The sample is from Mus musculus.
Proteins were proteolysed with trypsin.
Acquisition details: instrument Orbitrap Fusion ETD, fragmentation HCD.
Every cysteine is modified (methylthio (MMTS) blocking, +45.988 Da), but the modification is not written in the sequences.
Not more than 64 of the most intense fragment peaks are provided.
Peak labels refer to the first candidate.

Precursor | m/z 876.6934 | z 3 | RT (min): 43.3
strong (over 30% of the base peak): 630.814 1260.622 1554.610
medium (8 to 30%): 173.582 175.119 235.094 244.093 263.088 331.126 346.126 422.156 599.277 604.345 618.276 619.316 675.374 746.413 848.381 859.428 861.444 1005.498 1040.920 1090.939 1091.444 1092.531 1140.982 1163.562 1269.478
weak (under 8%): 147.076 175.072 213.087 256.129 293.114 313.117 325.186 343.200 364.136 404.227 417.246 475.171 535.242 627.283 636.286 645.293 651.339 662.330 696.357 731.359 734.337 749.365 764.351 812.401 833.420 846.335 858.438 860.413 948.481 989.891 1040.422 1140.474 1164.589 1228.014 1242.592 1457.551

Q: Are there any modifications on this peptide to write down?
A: No, nothing to report.

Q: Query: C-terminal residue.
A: Arginine, written R.

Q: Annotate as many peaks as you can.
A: y1 +R = 175.119; y3 +LE = 417.246; y6 +DSD = 734.337; y11 = 1269.478; y13 +ST = 1457.551; y14 +P = 1554.610; y15 2+ +H = 846.335; y18 2+ +SEA = 989.891; y19 2+ +T = 1040.422; y20 2+ +T = 1090.939; y21 2+ +V = 1140.474; b2 +SS = 175.072; b3-H2O = 244.093; b4-H2O = 331.126; a2 = 147.076; y19 2+ isotope = 1040.920; y20 2+ isotope = 1091.444; y21 2+ isotope = 1140.982

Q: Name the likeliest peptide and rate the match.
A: SSSSVTTSEAHPSTPCSSDDSDLER (99%)

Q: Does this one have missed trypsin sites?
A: None present.

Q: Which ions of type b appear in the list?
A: b2.